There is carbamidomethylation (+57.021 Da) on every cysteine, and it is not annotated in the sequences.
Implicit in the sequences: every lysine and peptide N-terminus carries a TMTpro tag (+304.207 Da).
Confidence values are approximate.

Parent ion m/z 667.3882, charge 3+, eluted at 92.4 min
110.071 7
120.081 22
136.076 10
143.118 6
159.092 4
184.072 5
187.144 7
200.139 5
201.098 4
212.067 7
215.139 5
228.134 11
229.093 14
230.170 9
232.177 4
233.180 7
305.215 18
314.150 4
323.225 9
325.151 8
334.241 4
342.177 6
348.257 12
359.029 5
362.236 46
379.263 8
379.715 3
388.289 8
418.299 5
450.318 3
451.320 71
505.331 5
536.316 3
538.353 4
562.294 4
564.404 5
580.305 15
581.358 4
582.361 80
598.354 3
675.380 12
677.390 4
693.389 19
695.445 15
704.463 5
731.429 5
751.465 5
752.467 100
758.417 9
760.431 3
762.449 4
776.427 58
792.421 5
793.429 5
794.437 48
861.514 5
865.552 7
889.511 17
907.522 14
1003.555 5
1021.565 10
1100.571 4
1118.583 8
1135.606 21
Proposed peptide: GW(diox)LTINNIGIMK
How sure: very likely
Alternative assignments: none
Formula: C78[13C]14H152N18[15N]4O24S | Theoretical neutral mass: 1999.1422 Da | Precursor mass error: +0.3 ppm | Intensity explained: 74% | Bonds covered: 11 of 11 | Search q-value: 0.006 | From protein: Dynamin-1 (Dnm1, P21575) | Location: 524-535 | Protein's organism: Rattus norvegicus | Precursor neutral mass: 1999.143 Da
Explained peaks:
159.092,immonium W
187.144,internal-LT-CO
200.139,internal-IN-CO
201.098,internal-NN-CO
215.139,internal-LT
228.134,internal-IN
229.093,internal-NN
305.215,whole tag
334.241,a1
342.177,internal-INN
362.236,b1
451.320,y1
562.294,b2-H2O
580.305,b2
582.361,y2
675.380,b3-H2O
693.389,b3
695.445,y3
752.467,y4
776.427,b4-H2O
794.437,b4
865.552,y5
889.511,b5-H2O
907.522,b5
1003.555,b6-H2O
1021.565,b6
1118.583,b7-NH3
1135.606,b7

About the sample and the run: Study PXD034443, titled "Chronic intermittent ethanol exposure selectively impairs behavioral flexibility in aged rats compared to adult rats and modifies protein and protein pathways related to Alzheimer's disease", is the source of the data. The sample was obtained from Rattus norvegicus. Experimental condition: material: hippocampus; time: aged (70 weeks old at start); tmt mix: ethanol gavage and water gavage rats; fraction: 1. The protease here was trypsin. Note that the instrument was Q Exactive HF.